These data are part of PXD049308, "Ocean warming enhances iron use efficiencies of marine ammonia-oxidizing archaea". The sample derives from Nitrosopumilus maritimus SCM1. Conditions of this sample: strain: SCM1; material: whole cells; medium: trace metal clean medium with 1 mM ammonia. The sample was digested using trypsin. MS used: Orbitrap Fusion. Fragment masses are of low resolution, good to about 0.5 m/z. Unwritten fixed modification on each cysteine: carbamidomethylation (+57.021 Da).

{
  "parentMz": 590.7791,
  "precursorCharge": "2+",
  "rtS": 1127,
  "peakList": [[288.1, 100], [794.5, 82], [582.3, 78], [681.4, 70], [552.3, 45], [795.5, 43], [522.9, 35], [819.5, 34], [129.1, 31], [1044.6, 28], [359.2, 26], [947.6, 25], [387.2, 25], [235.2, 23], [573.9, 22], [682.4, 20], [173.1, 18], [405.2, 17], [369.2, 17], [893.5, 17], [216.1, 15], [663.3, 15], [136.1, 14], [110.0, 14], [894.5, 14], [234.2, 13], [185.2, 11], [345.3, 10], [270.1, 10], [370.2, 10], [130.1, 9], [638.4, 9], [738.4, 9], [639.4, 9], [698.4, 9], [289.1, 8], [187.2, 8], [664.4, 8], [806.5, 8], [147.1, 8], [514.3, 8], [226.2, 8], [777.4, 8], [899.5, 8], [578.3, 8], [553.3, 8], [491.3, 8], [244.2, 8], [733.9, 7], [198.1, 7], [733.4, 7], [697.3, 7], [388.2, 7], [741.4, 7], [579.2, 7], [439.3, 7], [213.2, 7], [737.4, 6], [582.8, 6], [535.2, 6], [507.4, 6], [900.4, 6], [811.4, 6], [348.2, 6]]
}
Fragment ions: 129.1 y1-H2O; 147.1 y1; 173.1 b2; 216.1 y2-H2O; 234.2 y2; 270.1 b3-H2O; 288.1 b3; 348.2 y3; 359.2 a4; 369.2 b4-H2O; 387.2 b4; 405.2 y4; 535.2 y5-NH3; 552.3 y5; 553.3 y5+i; 663.3 y6-H2O; 681.4 y6; 682.4 y6+i; 777.4 y7-NH3; 794.5 y7; 795.5 y7+i; 893.5 y8; 947.6 b9
Proposed peptides:
1. DGDVIEFGNSK (0.99)
Formula: C50H77N13O20; Theoretical neutral mass: 1179.5408 Da; Mass error: +2.4 ppm; Matched intensity: 55%; Bond coverage: 9 of 10